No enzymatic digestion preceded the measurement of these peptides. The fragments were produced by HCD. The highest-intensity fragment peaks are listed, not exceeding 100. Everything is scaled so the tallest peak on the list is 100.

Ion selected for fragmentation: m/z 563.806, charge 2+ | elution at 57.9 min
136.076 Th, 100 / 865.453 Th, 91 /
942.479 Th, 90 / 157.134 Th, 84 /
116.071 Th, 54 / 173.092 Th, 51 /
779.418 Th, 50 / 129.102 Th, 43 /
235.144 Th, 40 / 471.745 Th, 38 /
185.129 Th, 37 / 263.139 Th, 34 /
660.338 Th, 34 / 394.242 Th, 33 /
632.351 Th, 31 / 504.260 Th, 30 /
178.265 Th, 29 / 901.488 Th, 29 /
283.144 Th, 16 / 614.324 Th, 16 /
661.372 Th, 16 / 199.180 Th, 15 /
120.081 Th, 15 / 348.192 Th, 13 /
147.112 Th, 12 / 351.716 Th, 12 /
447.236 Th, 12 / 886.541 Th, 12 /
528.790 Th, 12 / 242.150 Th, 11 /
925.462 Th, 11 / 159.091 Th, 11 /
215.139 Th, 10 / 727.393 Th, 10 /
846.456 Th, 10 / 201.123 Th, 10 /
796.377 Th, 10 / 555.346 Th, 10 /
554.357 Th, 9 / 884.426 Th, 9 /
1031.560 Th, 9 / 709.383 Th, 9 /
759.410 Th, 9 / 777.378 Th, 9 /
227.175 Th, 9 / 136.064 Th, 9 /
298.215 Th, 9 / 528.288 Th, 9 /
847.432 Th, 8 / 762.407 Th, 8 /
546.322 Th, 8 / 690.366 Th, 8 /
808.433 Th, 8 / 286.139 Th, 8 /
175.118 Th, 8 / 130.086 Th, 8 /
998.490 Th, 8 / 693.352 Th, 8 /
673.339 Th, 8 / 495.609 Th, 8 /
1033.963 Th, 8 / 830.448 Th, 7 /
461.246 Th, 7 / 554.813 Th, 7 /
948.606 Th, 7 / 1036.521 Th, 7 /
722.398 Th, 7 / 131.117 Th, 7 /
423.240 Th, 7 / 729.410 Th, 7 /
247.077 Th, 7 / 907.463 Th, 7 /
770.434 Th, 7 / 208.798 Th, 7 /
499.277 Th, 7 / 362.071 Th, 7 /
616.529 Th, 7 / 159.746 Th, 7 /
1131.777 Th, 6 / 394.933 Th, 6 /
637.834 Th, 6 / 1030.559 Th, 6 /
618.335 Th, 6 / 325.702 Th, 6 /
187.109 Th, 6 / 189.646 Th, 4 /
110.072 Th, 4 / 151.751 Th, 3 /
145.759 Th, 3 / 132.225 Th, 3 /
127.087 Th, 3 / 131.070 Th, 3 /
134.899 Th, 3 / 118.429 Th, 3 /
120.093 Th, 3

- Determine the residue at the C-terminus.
  It is lysine (K).

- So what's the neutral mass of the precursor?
  A neutral mass of 1125.597 Da follows from (m/z − 1.00728) × 2.

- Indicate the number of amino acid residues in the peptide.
  It has 9 residues.

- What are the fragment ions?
  m/z 147.112: y1 +K
m/z 447.236: y3 +NW
m/z 504.260: y4 +G
m/z 632.351: y5 +K
m/z 779.418: y6 +F
m/z 942.479: y7 +Y
m/z 471.745: y7(2+)
m/z 528.288: y8(2+) +I
m/z 185.129: b2 +AI
m/z 348.192: b3 +Y
m/z 129.102: y1-H2O
m/z 130.086: y1-NH3
m/z 925.462: y7-NH3
m/z 157.134: a2
m/z 120.081: F immonium
m/z 136.076: Y immonium
m/z 159.091: W immonium

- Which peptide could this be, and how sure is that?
  AIYFKGNWK (0.99)

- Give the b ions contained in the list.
  b2 and b3.

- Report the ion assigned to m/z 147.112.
  The peak at m/z 147.112 is assigned to y1, which represents the last residue (K), charge 1+.

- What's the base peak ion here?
  That's Y immonium at m/z 136.076, in other words the immonium ion of tyrosine.